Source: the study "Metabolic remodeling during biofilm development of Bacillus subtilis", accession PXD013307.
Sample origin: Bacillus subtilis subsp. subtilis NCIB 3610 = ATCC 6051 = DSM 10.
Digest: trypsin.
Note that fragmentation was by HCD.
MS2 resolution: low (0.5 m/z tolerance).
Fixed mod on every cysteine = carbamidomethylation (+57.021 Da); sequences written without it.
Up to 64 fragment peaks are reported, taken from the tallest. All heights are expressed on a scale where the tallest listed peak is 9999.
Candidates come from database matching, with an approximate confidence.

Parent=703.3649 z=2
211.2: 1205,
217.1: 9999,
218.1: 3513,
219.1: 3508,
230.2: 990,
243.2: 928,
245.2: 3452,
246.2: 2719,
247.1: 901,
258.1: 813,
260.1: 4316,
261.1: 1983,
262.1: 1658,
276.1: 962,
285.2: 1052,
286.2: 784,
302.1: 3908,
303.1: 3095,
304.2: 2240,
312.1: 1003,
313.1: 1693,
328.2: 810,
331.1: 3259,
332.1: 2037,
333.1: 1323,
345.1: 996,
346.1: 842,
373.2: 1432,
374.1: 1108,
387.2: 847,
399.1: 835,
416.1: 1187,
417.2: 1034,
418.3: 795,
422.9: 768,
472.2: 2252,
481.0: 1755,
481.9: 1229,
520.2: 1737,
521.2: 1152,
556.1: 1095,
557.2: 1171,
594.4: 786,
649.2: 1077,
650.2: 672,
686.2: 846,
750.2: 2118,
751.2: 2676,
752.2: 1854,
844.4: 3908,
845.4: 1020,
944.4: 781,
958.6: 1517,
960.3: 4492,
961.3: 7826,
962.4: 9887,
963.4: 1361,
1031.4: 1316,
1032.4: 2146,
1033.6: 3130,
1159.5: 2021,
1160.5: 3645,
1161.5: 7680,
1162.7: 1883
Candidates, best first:
1) AFTQNPFKPEAR [90%]
PTMs: none; Molecular formula: C64H96N18O18; Monoisotopic mass: 1404.7150 Da; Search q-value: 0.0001; Protein: Plipastatin synthase subunit D (ppsD, P94459); Protein positions: 2892-2903; Taxon: Bacillus subtilis; Order not fixed by the main ion series: A1-F2, T3-Q4, P6-K8, A11-R12
Identified fragments: 302.1 = b3-H2O, 422.9 = y7++, 472.2 = y4, 594.4 = y10++, 844.4 = y7, 845.4 = y7 M+1, 958.6 = y8, 1031.4 = b9, 1160.5 = b10